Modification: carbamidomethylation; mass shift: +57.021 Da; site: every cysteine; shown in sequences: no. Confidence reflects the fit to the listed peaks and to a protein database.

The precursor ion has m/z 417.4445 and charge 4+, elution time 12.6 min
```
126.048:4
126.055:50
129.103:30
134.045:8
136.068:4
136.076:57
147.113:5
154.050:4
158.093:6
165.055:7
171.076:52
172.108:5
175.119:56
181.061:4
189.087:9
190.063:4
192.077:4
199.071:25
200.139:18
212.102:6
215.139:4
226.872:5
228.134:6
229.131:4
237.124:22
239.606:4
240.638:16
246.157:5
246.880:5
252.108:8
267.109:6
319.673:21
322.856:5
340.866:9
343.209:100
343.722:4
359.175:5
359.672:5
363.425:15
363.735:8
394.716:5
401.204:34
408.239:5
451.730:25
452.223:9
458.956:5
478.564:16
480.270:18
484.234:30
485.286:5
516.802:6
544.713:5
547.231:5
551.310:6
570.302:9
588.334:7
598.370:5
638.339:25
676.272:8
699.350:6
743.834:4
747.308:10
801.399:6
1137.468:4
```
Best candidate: ESPNHEATYSAHPAR - 99%
PTMs: none
Mass error: -0.4 ppm
Matched intensity: 58%
Bond coverage: 9 of 14
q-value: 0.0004
Source protein: H/ACA ribonucleoprotein complex subunit 3 (nop10, Q54J26)
Protein's organism: Dictyostelium discoideum
Residues the ladder does not order: E1-S2, P3-A7
Fragment assignments: y3 at 343.21, Imm-Y at 136.08, y1 at 175.12, y7^2 at 401.20, y13^3 at 484.23, y6 at 638.34, b2-18 at 199.07, y8^2 at 451.73, y6^2 at 319.67, y4 at 480.27, y4^2 at 240.64, y13^4 at 363.43, b7-18 at 747.31, a2 at 189.09, NH internal at 252.11, b6-18 at 676.27, PN internal at 212.10, HE internal at 267.11, y7 at 801.40, y1-17 at 158.09, y5 at 551.31, y2 at 246.16, y3^2 at 172.11, b5-18 at 547.23, y2-17 at 229.13

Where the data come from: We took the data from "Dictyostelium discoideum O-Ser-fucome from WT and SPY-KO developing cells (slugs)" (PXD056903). The sample analysed here came from Dictyostelium discoideum. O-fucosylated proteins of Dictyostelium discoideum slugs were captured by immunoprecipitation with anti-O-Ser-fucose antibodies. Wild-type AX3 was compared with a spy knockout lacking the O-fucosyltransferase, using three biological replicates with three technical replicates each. Experimental condition: strain: AX3; genotype: wild type; treatment: immunoprecipitation with anti-O-Ser-fucose antibody; extract: anti-FOS immunoprecipitate. Proteins were cut into peptides with trypsin. The peptide ions were fragmented by HCD; the mass spectrometer was Q Exactive Plus.